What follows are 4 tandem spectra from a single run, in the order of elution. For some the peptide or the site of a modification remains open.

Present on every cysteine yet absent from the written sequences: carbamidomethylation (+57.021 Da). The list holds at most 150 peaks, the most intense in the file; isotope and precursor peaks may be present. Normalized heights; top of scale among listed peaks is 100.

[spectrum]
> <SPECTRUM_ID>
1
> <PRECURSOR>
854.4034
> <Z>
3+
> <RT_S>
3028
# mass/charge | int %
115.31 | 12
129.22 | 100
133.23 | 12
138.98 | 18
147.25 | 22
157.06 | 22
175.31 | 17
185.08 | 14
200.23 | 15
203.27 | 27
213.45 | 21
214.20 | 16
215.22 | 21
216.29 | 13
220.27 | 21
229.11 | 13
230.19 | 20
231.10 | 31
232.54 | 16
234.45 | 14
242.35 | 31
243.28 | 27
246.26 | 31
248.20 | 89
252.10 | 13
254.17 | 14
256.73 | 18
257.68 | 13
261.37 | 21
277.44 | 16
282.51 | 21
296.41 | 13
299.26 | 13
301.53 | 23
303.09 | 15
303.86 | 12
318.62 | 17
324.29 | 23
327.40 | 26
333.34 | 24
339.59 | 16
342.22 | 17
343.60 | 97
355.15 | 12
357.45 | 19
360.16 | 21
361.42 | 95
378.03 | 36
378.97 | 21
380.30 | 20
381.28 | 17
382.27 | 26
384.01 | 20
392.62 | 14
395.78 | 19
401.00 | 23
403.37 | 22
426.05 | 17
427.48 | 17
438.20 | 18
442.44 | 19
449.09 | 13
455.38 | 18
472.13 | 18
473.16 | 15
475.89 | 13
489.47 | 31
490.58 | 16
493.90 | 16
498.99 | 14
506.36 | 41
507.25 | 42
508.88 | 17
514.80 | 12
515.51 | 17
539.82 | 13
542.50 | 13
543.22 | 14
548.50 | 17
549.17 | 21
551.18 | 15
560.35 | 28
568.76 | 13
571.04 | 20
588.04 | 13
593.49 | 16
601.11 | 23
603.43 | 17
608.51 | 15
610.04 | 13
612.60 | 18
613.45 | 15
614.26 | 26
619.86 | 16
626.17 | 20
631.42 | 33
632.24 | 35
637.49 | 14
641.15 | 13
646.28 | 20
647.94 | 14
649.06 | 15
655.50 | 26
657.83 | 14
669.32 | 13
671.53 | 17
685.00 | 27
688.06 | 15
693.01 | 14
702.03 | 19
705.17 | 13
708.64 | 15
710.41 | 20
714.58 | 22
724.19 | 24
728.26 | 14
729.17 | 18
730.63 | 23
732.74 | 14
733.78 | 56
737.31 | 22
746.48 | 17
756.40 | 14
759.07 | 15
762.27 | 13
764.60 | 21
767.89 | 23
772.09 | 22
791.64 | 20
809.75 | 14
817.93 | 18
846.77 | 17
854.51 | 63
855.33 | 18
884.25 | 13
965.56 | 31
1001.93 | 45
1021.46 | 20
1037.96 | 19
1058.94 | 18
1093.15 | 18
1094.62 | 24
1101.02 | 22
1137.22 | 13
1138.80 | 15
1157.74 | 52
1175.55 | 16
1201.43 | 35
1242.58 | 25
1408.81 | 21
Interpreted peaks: 147.25: y1 | 246.26: y2 | 548.50: y5 | 724.19: y13++ | 965.56: y18++ | 248.20: b2 | 489.47: b4 | 560.35: b5 | 631.42: b6 | 129.22: y1-H2O | 746.48: y7-H2O | 230.19: b2-H2O
Ranked matches: {"CSLQAAAILDANDSHQTDTSSQVK as its M+1 isotope": "55%", "CSLQAAAILDAN[Deamidated]DSHQTDTSSQVK": "10%", "CSLQAAAILDANDSHQ[Deamidated]TDTSSQVK": "10%", "CSLQAAAILDANDSHQTDTSSQ[Deamidated]VK": "10%"}
Taxon: Mus musculus

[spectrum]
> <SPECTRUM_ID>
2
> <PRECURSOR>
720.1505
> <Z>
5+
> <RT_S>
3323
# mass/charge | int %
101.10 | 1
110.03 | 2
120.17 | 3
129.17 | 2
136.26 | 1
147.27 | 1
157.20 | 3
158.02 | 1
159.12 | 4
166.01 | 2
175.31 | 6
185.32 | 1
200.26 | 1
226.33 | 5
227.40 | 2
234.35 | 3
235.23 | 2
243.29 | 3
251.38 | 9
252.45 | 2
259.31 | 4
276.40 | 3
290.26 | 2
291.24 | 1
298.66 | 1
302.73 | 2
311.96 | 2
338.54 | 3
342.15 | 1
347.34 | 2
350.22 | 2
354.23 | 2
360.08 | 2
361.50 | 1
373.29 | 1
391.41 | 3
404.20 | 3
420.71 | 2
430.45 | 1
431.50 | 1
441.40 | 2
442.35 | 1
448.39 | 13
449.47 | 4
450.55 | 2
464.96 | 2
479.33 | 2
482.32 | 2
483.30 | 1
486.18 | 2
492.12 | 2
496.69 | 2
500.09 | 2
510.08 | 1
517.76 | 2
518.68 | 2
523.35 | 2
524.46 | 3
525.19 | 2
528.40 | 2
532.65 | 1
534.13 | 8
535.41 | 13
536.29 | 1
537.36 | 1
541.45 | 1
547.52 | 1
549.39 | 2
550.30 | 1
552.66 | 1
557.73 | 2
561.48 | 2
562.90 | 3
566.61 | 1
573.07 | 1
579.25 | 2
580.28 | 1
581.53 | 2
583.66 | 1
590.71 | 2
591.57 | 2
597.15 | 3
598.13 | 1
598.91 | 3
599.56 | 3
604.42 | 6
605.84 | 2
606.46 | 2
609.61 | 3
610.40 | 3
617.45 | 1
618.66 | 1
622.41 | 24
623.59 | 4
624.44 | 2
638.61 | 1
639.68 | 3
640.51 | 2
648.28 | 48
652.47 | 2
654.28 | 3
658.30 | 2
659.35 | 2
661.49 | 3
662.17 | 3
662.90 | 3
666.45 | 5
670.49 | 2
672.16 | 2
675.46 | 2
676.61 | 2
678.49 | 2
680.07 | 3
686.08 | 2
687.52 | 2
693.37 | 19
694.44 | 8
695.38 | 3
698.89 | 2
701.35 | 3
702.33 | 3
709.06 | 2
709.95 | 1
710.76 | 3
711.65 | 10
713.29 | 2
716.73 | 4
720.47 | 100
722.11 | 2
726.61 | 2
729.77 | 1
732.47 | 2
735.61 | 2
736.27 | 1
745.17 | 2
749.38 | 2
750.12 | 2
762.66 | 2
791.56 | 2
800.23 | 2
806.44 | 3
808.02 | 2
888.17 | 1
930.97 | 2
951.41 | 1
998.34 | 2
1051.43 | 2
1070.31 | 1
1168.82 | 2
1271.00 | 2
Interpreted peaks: 175.31: y1 | 290.26: y2 | 391.41: y3 | 448.39: y4 | 535.41: y5 | 622.41: y6 | 693.37: y7 | 251.38: b2 | 604.42: y6-H2O | 716.73: parent-H2O^5 | 120.17: imm(F) | 159.12: imm(W) | 449.47: y4 13C | 536.29: y5 13C | 623.59: y6 13C | 694.44: y7 13C
Ranked matches: {"LHSFESHKDEIFQVQWSPHNETILASSGTDR as its M+1 isotope": "75%", "LHSFESHKDEIFQ[Deamidated]VQWSPHNETILASSGTDR": "5%"}

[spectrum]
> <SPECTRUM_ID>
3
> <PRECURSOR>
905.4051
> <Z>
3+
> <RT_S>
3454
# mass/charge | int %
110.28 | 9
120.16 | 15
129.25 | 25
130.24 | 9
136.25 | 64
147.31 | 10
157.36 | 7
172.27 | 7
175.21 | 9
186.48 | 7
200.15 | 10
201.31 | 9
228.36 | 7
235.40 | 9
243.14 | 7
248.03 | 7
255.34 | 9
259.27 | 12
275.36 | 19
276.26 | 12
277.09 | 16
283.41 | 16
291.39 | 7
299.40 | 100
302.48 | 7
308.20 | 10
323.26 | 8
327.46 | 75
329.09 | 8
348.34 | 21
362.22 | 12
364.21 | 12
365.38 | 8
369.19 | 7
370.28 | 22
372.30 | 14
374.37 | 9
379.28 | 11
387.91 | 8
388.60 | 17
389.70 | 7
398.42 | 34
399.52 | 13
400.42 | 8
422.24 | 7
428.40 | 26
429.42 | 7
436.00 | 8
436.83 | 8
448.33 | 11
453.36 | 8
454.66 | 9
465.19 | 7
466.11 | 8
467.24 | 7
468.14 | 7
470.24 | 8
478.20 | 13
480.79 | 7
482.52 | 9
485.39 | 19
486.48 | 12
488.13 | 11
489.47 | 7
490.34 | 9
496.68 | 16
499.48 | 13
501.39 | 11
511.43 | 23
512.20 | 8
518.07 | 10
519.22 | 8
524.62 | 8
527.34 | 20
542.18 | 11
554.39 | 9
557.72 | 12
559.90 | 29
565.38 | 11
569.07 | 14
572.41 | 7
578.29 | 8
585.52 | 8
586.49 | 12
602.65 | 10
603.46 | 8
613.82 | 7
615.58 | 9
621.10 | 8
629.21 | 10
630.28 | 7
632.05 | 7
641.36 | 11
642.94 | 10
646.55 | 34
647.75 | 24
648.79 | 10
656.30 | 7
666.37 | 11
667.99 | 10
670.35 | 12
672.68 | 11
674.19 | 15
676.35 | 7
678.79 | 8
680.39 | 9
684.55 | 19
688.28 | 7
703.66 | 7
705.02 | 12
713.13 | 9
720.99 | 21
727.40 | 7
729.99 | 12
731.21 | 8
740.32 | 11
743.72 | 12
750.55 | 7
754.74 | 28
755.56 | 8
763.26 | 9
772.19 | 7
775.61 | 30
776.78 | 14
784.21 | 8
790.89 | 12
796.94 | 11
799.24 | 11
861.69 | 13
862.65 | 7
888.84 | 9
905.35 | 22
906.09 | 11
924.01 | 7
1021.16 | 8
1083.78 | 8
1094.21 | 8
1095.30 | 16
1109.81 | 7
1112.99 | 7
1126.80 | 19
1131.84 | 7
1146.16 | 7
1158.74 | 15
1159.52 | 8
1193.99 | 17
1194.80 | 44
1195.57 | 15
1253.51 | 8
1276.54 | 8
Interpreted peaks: 147.31: y1 | 275.36: y2 | 646.55: y5 | 775.61: y6 | 888.84: y7 | 861.69: y15++ | 1094.21: y19++ | 1158.74: y20++ | 327.46: b2 | 398.42: b3 | 527.34: b4 | 299.40: a2 | 388.60: y3 or y6++ | 729.99: y19+++ or b13-H2O++ | 120.16: imm(F) | 136.25: imm(Y) | 399.52: b3 13C | 776.78: y6 13C
Ranked matches: {"YYAEM[Oxidation]CASPGQSDTTFLEEELKK as its M+1 isotope": "85%"}
Taxon: Mus musculus | Stretches of unproven order: M5-S8, P9-F16, E19-L21

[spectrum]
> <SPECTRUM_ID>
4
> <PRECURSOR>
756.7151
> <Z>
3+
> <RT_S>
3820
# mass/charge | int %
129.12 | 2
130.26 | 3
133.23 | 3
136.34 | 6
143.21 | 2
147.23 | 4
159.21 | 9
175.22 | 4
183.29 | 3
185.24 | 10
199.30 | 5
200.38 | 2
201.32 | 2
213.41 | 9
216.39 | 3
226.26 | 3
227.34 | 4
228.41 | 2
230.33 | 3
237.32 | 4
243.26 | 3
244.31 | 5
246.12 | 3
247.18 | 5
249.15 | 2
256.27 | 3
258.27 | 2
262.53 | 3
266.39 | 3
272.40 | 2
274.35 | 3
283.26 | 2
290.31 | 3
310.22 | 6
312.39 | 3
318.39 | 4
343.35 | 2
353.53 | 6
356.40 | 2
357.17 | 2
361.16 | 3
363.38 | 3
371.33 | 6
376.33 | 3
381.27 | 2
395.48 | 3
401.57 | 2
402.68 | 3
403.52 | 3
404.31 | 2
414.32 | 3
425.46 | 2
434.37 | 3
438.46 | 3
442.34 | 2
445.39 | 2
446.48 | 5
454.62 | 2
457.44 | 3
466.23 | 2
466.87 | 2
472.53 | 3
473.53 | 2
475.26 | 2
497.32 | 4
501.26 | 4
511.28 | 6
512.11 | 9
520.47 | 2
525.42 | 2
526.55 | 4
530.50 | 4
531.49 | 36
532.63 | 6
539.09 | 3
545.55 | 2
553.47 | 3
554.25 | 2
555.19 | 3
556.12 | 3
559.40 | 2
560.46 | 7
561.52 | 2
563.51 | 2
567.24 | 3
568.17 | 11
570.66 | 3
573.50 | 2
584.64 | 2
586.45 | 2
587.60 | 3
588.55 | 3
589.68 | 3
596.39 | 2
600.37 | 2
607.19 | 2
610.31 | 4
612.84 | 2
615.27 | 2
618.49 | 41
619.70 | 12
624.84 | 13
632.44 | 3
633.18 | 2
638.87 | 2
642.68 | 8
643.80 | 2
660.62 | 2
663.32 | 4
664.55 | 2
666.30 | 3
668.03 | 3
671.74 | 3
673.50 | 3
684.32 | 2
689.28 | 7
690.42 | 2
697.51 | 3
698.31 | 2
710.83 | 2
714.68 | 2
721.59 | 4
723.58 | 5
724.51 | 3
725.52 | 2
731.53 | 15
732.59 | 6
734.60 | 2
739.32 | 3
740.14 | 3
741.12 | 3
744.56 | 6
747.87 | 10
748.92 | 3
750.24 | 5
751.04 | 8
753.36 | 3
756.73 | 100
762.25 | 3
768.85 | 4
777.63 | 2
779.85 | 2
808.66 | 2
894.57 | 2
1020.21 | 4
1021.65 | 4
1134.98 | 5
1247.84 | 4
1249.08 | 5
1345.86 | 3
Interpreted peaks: none made
Ranked matches: no confident match

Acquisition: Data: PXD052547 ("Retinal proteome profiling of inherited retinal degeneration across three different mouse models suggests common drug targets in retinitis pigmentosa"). Sampled organism(s): Mus musculus. Sample conditions: material: retina; genotype: RhoP23H/WT heterozygous; health: retinitis pigmentosa model (autosomal dominant). Proteins were cut into peptides with trypsin. Instrument = Orbitrap Fusion Lumos; fragmentation = HCD. Expect fragment mass errors of up to 0.5 m/z.